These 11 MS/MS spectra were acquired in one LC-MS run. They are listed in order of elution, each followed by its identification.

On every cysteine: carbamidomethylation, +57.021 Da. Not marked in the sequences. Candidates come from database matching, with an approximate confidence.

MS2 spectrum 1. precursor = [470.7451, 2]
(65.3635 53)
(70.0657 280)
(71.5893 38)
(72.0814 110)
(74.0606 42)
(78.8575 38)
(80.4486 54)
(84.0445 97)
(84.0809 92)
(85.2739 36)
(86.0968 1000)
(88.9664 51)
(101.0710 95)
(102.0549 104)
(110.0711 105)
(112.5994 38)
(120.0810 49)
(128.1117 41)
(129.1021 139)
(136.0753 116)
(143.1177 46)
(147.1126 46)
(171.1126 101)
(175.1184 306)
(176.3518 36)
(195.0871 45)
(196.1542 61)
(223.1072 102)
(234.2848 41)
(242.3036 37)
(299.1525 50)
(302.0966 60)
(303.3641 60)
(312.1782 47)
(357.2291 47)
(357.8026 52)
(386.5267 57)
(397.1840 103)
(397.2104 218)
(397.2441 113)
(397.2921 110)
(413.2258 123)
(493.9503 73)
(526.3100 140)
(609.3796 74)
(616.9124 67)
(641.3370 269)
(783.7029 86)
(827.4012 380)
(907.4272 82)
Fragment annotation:
175.1184  y1 +R
312.1782  y2 +H
413.2258  y3 +T
526.3100  y4 +I
641.3370  y5 +D
827.4012  y7 +GE
171.1126  b2 +LG
143.1177  a2
302.0966  int GED
74.0606  imm T
84.0445  imm E-H2O
86.0968  imm L/I
102.0549  imm E
110.0711  imm H
Interpretation: LGEDITHR, probability 0.99
Precursor mass error: -1.9 ppm; Matched intensity: 50%; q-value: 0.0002

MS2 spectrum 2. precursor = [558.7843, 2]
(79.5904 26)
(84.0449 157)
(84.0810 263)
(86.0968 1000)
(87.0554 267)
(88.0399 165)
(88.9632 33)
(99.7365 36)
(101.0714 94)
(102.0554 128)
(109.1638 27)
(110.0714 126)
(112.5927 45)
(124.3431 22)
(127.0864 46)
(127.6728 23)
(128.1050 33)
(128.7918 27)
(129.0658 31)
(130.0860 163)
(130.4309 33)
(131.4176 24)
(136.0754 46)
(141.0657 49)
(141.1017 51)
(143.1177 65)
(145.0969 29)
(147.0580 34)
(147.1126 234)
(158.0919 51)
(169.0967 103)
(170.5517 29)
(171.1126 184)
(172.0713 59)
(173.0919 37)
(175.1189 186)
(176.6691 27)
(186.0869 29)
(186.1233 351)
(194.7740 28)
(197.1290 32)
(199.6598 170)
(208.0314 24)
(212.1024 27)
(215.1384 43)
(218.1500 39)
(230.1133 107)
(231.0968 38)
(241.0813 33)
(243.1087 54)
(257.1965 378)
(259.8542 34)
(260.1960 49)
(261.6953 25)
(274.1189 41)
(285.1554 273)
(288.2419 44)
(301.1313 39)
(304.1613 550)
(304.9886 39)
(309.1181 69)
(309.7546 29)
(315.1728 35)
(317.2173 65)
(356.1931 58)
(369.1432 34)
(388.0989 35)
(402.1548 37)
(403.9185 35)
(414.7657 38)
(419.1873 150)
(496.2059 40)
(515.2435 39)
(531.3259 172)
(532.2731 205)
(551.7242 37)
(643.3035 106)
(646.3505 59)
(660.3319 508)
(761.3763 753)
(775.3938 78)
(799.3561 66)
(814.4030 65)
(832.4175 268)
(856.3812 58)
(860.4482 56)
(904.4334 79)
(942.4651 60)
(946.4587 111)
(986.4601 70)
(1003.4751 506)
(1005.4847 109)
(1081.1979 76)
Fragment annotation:
175.1189  y1 +R
304.1613  y2 +E
419.1873  y3 +D
532.2731  y4 +L
660.3319  y5 +Q
761.3763  y6 +T
832.4175  y7 +A
946.4587  y8 +N
1003.4751  y9 +G
171.1126  b2 +LG
285.1554  b3 +N
356.1931  b4 +A
158.0919  y1-NH3
515.2435  y4-NH3
643.3035  y5-NH3
814.4030  y7-H2O
986.4601  y9-NH3
143.1177  a2
145.0969  int AT-CO
172.0713  int GN
173.0919  int AT
186.0869  int NA
212.1024  int TQ-H2O
230.1133  int TQ
243.1087  int GNA
84.0449  imm E-H2O
86.0968  imm L/I
87.0554  imm N
88.0399  imm D
101.0714  imm Q
102.0554  imm E
Interpretation: LGNATQLDER, probability 0.99
Precursor mass error: -2.7 ppm; Matched intensity: 60%; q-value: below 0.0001
Likely also present: NVQEEATEEDIRDK/3 at m/z 559.26, with y1 147.1126, y4 531.3259, y5 646.3505, y6 775.3938, y7 904.4334, y8 1005.4847

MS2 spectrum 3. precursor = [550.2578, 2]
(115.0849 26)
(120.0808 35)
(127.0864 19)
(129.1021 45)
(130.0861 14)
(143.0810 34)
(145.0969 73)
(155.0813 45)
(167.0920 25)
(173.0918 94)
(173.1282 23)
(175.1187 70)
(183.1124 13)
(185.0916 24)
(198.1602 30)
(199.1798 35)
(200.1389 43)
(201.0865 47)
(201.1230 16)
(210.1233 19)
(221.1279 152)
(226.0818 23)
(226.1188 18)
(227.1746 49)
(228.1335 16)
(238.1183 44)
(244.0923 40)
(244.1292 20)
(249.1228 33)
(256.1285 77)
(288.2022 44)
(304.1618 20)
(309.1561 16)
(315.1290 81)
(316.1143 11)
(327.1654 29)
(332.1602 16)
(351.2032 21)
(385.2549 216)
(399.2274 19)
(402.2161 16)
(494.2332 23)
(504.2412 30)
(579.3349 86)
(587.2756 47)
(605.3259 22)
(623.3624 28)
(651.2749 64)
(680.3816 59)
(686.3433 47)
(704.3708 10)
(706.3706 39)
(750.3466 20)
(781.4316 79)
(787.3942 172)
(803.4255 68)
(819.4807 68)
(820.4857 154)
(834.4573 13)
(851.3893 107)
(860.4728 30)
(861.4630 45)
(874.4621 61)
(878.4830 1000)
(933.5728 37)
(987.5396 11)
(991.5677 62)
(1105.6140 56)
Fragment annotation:
175.1187  y1 +R
304.1618  y2 +E
504.2412  y4 +AE
651.2749  y5 +M(+15.99)
750.3466  y6 +V
851.3893  y7 +T
249.1228  b2 +TF
587.2756  y5-CH4SO
686.3433  y6-CH4SO
787.3942  y7-CH4SO
332.1602  b3-H2O
221.1279  a2
120.0808  imm F
Interpretation: TFTVM(+15.99)AEER, probability 0.90
Precursor mass error: -0.5 ppm; Matched intensity: 20%; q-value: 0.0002
Likely also present: ILAPTGSSNIK/2 at m/z 550.82, with b2 227.1746, y6 605.3259, y7 706.3706, y8 803.4255, y9 874.4621, y10 987.5396

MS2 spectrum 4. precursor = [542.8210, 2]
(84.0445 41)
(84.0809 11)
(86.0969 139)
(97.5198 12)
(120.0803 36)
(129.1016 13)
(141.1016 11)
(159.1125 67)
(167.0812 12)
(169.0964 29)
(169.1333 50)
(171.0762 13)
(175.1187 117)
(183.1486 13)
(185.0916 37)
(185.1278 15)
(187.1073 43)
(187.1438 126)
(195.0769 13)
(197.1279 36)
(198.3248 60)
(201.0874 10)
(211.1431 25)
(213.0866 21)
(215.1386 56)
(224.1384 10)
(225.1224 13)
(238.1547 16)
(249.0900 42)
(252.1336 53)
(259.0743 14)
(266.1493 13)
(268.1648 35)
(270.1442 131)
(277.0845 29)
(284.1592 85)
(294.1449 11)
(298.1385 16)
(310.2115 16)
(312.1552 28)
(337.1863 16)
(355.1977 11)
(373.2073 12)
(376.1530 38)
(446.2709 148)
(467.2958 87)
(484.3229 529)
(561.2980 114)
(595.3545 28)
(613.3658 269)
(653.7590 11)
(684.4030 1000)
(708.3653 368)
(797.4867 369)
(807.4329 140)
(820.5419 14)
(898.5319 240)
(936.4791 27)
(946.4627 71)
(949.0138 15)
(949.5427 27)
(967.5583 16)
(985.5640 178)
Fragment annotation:
175.1187  y1 +R
484.3229  y4 +PLV
613.3658  y5 +E
684.4030  y6 +A
797.4867  y7 +L
898.5319  y8 +T
985.5640  y9 +S
187.1073  b2 +VS
467.2958  y4-NH3
595.3545  y5-H2O
967.5583  y9-H2O
169.0964  b2-H2O
270.1442  b3-H2O
159.1125  a2
183.1486  int PL-CO
185.1278  int LA
187.1438  int TL-CO
197.1279  int TL-H2O
201.0874  int AE
211.1431  int PL
215.1386  int TL
298.1385  int AEP
310.2115  int PLV
373.2073  int STLA
84.0445  imm E-H2O
86.0969  imm L/I
Interpretation: VSTLAEPLVR, probability 0.99
Precursor mass error: -1.3 ppm; Matched intensity: 69%; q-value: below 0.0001
Likely also present: M(+15.99)EVFDSIAR/2 at m/z 542.26, with b2 277.0845, b3 376.1530, y4 446.2709, y5 561.2980, y6 708.3653, y7 807.4329, y8 936.4791

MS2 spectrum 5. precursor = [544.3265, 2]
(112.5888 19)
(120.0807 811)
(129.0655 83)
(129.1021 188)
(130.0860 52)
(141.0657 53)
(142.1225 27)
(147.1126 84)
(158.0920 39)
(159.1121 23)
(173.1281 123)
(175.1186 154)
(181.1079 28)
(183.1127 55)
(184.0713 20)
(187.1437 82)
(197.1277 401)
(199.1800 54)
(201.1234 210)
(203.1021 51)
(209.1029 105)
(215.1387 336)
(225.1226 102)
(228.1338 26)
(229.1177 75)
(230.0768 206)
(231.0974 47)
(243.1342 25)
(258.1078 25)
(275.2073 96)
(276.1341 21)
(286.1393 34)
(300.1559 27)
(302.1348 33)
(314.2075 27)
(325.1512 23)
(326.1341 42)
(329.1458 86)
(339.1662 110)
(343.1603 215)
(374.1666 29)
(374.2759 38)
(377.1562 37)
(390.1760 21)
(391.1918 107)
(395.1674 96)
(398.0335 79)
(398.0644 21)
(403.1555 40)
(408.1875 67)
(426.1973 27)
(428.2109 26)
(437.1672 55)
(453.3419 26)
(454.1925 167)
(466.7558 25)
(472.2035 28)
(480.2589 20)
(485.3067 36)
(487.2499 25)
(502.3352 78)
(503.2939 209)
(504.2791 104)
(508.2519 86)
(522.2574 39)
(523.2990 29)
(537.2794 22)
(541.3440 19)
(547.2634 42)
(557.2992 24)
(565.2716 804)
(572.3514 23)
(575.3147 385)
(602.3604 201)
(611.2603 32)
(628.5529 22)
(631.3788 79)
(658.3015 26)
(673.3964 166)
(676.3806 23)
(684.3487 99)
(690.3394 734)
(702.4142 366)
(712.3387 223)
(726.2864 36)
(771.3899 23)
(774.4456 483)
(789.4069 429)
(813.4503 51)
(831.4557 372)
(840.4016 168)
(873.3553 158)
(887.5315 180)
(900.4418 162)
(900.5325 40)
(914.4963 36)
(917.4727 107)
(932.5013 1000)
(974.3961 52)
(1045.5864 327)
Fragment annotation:
175.1186  y1 +R
503.2939  y5
602.3604  y6 +V
673.3964  y7 +A
774.4456  y8 +T
887.5315  y9 +I
201.1234  b2 +SL
314.2075  b3 +I
158.0920  y1-NH3
183.1127  b2-H2O
173.1281  a2
Interpretation: SLITAVGITGR, probability 0.90
Precursor mass error: -1.2 ppm; Matched intensity: 15%; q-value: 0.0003
Likely also present: HAADLGFQVDALSER/3 at m/z 543.61, with b2 209.1029, y3 391.1918, b4 395.1674, y4 504.2791, b5 508.2519, b6 565.2716, y5 575.3147, y6 690.3394, b7 712.3387, y7 789.4069, b8 840.4016, y8 917.4727

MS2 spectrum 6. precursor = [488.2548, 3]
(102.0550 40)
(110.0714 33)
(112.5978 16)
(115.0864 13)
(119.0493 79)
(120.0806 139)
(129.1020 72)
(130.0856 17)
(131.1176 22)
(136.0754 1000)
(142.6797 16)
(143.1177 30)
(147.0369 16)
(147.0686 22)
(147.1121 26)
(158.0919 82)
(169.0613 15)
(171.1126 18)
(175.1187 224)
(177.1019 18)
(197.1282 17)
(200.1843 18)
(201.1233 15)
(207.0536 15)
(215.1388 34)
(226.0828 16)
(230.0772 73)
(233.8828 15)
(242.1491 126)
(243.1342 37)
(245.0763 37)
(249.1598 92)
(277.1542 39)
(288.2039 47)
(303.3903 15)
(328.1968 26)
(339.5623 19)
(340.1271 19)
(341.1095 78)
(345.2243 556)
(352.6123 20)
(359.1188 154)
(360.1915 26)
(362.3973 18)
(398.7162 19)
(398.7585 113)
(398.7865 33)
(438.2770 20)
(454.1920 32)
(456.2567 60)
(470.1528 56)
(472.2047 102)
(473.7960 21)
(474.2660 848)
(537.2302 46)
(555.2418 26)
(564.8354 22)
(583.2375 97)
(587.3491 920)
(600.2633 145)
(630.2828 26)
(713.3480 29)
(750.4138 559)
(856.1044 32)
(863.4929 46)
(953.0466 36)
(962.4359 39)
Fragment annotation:
175.1187  y1 +R
288.2039  y2 +I
345.2243  y3 +G
474.2660  y4 +E
587.3491  y5 +L
750.4138  y6 +Y
863.4929  y7 +L
242.1491  b2 +IQ
600.2633  b5 +NDE
713.3480  b6 +L
158.0919  y1-NH3
456.2567  y4-H2O
454.1920  b4-NH3
583.2375  b5-NH3
328.1968  a3
143.1177  int GI-CO
171.1126  int GI
215.1388  int EL-CO
230.0772  int ND
243.1342  int EL
245.0763  int DE
249.1598  int LY-CO
277.1542  int LY
341.1095  int NDE-H2O
359.1188  int NDE
472.2047  int NDEL
102.0550  imm E
136.0754  imm Y
Interpretation: IQNDELYLEGIR, probability 0.99
Precursor mass error: -2.6 ppm; Matched intensity: 82%; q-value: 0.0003

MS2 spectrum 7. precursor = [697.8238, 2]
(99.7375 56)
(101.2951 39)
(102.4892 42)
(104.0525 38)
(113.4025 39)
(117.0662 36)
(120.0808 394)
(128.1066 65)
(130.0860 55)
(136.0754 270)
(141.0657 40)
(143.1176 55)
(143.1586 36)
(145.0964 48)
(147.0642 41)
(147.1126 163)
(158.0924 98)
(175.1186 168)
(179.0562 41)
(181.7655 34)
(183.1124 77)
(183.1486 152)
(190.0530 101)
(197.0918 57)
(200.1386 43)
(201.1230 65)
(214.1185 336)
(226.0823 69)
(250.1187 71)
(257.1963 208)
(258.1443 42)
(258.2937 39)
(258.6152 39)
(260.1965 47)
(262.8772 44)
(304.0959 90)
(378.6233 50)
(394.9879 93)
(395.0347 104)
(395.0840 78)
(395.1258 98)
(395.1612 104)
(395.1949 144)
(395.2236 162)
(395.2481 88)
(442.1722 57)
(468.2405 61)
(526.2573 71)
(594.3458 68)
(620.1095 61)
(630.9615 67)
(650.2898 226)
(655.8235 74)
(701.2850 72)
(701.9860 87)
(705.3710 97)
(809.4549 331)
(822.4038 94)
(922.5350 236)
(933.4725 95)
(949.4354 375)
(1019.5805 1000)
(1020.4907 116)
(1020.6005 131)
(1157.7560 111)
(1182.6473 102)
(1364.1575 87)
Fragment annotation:
175.1186  y1 +R
705.3710  y6
933.4725  y8 +DL
190.0530  b1 +(+42.01)-M(+15.99)
304.0959  b2 +N
158.0924  y1-NH3
104.0525  imm M
Interpretation: (+42.01)-M(+15.99)NASDLSIIGCR, probability 0.90
Precursor mass error: +0.0 ppm; Matched intensity: 9%; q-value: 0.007
Likely also present: VNYPLTSGLYLR/2 at m/z 698.38, with b2 214.1185, y7 809.4549, y8 922.5350, y9 1019.5805, y10 1182.6473

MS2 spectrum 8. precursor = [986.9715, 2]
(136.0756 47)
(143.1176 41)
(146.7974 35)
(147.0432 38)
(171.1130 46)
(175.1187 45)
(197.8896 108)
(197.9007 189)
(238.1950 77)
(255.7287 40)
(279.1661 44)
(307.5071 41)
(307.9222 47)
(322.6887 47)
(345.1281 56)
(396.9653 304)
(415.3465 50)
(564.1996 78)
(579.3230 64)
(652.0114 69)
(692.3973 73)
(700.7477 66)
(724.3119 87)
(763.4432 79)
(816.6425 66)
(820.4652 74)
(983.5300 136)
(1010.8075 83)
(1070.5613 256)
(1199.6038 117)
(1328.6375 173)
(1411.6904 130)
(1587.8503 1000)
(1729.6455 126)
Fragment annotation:
175.1187  y1 +R
579.3230  y5
763.4432  y7 +AL
820.4652  y8 +G
983.5300  y9 +Y
1070.5613  y10 +S
1199.6038  y11 +E
1328.6375  y12 +E
171.1130  b2 +AV
1411.6904  y13-CH4SO
143.1176  a2
136.0756  imm Y
Interpretation: AVAQQM(+15.99)EESYGALGSIFR, probability 0.99
Precursor mass error: -3.8 ppm; Matched intensity: 31%; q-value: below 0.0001

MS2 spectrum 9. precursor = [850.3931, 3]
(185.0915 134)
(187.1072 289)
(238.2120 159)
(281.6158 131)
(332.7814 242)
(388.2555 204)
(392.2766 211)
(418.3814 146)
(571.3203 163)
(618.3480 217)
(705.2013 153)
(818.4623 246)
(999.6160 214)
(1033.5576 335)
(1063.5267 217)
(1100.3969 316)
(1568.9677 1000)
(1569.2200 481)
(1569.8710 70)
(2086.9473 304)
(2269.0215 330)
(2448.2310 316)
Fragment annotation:
388.2555  y3 +LQK
618.3480  y5 +TE
818.4623  y7 +SI
1033.5576  y9 +SQ
187.1072  b2 +SV
1100.3969  b9
Interpretation: SVECCTTDFITTTSQSITELQK, probability 0.90
Precursor mass error: -3.8 ppm; Matched intensity: 27%; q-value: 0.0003

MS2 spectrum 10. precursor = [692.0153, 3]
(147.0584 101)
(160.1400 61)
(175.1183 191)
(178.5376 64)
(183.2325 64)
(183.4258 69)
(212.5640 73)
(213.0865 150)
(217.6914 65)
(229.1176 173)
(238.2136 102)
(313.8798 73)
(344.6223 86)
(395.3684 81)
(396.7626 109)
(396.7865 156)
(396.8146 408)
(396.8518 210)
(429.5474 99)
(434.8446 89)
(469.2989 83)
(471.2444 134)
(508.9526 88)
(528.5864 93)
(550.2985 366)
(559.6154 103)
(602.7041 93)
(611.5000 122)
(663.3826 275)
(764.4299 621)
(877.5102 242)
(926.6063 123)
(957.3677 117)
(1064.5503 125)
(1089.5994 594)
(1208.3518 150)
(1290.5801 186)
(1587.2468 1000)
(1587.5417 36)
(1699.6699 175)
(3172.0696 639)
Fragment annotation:
175.1183  y1 +R
550.2985  y4 +FLD
663.3826  y5 +I
764.4299  y6 +T
877.5102  y7 +L
1089.5994  y9 +PD
229.1176  b2 +ID
471.2444  b4 +EI
Interpretation: IDEIVGDDGAPDLTIFLDR, probability 0.90
Precursor mass error: -1.2 ppm; Matched intensity: 33%; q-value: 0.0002

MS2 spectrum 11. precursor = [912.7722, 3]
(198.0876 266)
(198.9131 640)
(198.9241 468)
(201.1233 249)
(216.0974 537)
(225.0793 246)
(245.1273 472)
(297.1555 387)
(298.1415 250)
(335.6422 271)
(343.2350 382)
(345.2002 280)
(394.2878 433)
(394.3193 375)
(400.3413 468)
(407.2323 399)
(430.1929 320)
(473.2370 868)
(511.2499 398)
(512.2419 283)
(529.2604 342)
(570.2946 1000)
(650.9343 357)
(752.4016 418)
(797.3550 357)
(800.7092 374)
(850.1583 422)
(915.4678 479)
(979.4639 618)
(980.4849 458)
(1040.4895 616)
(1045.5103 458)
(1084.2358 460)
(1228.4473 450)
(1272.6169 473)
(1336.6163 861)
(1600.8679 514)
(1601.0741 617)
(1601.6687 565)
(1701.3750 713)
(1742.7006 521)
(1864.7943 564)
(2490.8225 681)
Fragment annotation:
407.2323  y3 +M(+15.99)IK
570.2946  y4 +Y
979.4639  y7 +YM(+15.99)V
1336.6163  y10 +DLE
216.0974  b2 +NT
430.1929  b4 +VD
529.2604  b5 +V
343.2350  y3-CH4SO
752.4016  y6-CH4SO
915.4678  y7-CH4SO
1272.6169  y10-CH4SO
198.0876  b2-H2O
297.1555  b3-H2O
298.1415  b3-NH3
511.2499  b5-H2O
473.2370  int DPFI
Interpretation: NTVDVVSVNDPFIDLEYM(+15.99)VYM(+15.99)IK, probability 0.90
Precursor mass error: -4.6 ppm; Matched intensity: 39%; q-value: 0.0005

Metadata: The sample under study is from Schistosoma mansoni. Recorded for this sample: material: esophageal fragment of adult worm; time: adult, 45 days after mouse infection. The protease here was trypsin. What were the spectra measured on? Q Exactive HF.